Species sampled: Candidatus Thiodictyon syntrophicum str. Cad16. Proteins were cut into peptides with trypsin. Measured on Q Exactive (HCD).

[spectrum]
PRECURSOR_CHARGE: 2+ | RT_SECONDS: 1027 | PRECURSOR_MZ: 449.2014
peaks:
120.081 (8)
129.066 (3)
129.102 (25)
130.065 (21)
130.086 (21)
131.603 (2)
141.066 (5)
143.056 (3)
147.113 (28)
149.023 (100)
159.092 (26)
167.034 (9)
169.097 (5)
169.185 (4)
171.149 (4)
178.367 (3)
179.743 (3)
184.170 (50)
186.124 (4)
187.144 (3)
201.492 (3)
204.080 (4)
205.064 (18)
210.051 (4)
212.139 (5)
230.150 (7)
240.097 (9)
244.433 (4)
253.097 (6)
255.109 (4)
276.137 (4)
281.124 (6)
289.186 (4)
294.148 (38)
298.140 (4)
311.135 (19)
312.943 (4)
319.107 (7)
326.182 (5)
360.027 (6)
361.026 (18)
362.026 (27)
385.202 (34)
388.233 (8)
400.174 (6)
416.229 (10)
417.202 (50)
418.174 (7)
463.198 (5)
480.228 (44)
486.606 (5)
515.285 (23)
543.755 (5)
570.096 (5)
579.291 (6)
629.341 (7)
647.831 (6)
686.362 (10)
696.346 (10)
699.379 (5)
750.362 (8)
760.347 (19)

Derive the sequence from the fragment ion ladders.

For the precursor at m/z 449.2014 in charge state 2+, the neutral mass is 896.388 Da.

In the y series, reading runs from the C-terminus and begins at water plus a proton (19.018):
y1 147.113: +128.095 = K
y2 294.148: +147.035 = M(+15.99)
y3 480.228: +186.080 = W
y4 579.291: +99.063 = V
y6 750.362: +171.071 = a gap that fits G + N (order open)
Intact peptide (MH+) less the final y ion: 147.03 = M(+15.99)

From a start of one proton (1.007), the b ions read from the N-terminal end:
b2 205.064: +204.057 = a gap that fits C + T, or G + M(+15.99) (order open)
b3 319.107: +114.043 = N
b4 418.174: +99.067 = V
How far from the last b ion to MH+ minus water? 461.21 = a gap, not read here

The complement of y 750.362 lies 57.02 from b 205.064: G

The matched sequence, M(+15.99)GNVWM(+15.99)K, has a theoretical mass of 896.388 Da.

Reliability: very high
Ion assignments: 147.113 = y1 +K; 294.148 = y2 +M(+15.99); 480.228 = y3 +W; 579.291 = y4 +V; 750.362 = y6 +GN; 205.064 = b2 +M(+15.99)G; 319.107 = b3 +N; 418.174 = b4 +V; 129.102 = y1-H2O; 130.086 = y1-NH3; 230.150 = y2-CH4SO; 276.137 = y2-H2O; 416.229 = y3-CH4SO; 463.198 = y3-NH3; 629.341 = y5-CH4SO; 686.362 = y6-CH4SO; 141.066 = b2-CH4SO; 255.109 = b3-CH4SO; 417.202 = prec-CH4SO++; 159.092 = imm(W)